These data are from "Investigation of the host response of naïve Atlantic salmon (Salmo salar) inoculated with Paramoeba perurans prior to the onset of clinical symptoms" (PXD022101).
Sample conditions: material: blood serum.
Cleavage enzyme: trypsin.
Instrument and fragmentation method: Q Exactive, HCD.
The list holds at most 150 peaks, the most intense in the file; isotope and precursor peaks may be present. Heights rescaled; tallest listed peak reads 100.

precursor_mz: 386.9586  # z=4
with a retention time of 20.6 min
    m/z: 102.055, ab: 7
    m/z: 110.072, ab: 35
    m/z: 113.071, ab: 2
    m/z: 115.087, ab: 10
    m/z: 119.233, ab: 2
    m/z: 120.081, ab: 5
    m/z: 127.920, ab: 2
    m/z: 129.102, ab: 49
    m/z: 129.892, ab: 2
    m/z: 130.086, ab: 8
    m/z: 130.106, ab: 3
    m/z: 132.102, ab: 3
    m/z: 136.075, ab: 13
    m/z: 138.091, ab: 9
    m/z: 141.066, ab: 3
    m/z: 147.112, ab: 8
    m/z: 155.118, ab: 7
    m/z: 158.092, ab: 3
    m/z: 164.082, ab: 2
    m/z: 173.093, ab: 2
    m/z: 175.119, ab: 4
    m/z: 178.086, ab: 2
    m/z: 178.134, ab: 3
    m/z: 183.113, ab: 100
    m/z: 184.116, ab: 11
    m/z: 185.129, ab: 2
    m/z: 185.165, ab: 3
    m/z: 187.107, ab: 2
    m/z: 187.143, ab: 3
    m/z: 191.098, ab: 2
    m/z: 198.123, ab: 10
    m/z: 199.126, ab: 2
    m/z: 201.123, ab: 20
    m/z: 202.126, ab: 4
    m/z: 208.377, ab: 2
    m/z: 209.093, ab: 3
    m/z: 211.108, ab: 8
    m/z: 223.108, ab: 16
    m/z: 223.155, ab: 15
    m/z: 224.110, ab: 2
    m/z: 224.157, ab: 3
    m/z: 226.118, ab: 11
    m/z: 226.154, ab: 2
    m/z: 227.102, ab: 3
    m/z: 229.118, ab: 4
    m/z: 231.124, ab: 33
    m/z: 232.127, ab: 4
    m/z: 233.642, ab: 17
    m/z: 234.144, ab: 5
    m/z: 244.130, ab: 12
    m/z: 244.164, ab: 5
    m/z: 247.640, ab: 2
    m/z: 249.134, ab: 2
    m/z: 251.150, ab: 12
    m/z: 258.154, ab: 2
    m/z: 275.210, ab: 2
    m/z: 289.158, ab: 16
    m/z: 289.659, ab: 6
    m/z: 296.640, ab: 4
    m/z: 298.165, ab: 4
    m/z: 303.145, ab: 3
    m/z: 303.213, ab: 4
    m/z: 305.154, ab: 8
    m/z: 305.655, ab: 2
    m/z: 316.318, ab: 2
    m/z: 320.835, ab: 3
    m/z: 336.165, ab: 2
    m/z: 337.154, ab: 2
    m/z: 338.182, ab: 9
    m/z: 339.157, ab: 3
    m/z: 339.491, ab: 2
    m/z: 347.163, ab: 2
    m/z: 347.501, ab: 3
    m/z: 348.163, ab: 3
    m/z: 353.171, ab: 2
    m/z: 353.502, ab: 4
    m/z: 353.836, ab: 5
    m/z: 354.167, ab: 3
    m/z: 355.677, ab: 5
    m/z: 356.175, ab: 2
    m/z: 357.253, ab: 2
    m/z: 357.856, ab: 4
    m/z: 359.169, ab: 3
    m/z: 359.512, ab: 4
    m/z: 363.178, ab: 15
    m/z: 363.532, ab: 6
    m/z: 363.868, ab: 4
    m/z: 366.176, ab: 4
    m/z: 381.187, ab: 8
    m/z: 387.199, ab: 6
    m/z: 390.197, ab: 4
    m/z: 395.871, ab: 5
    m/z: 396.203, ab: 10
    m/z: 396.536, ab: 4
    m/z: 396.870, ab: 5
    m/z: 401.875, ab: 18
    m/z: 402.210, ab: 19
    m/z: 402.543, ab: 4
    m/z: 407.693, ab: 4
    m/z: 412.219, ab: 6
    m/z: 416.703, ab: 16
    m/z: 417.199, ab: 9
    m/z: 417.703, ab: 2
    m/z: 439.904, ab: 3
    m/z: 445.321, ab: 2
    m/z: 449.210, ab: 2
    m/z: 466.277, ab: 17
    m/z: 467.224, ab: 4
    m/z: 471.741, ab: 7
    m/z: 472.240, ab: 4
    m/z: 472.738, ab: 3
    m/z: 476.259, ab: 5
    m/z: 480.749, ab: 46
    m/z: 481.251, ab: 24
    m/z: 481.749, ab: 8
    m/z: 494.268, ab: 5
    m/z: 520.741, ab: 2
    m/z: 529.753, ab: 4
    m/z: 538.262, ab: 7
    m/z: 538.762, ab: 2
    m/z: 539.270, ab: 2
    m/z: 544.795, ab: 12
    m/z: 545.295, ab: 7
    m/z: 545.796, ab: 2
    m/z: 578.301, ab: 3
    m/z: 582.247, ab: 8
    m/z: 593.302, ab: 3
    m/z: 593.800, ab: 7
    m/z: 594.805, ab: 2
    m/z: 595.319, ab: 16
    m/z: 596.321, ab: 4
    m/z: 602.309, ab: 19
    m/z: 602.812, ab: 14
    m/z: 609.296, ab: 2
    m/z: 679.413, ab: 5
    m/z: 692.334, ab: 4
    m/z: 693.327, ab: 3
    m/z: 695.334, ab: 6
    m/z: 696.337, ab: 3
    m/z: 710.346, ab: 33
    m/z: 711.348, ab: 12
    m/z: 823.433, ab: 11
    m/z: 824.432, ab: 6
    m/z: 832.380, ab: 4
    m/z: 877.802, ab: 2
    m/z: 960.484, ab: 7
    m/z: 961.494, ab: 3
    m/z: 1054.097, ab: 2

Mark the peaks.
y1 147.112
y2 303.213
y3 466.277
y3++ 233.642
y4 595.319
y4++ 298.165
y5 710.346
y5++ 355.677
y6 823.433
y6++ 412.219
y7 960.484
y7++ 480.749
y7+++ 320.835
y8++ 544.795
y8+++ 363.532
y9++ 602.309
y9+++ 401.875
b2 229.118
y1-H2O 129.102
y1-NH3 130.086
y4-H2O++ 289.158
y5-H2O 692.334
y5-NH3++ 347.163
y7-H2O++ 471.741
y9-H2O++ 593.302
y9-NH3++ 593.800
b2-H2O 211.108
a1 102.055
a2 201.123
internal HI-CO 223.155
internal DK 244.130
internal HI 251.150
internal HID 366.176
internal DKH 381.187
internal LDKH 494.268
imm H 110.072
imm Y 136.075
y1-H2O isotope 130.106
a2 isotope 202.126
internal HI-CO isotope 224.157
y3++ isotope 234.144
y4-H2O++ isotope 289.659
y5++ isotope 356.175
y8+++ isotope 363.868
y9+++ isotope 402.210
y9+++ 2nd isotope 402.543
y7-H2O++ isotope 472.240
y7-H2O++ 2nd isotope 472.738
y7++ isotope 481.251
y7++ 2nd isotope 481.749
y8++ isotope 545.295
y8++ 2nd isotope 545.796
y4 isotope 596.321
y9++ isotope 602.812
y5 isotope 711.348
y6 isotope 824.432
y7 isotope 961.494

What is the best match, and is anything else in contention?
EVLDKHIDEYRK (prob. 99%)

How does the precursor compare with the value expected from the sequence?
The deviation from the calculated m/z of 386.9571 is +3.8 ppm.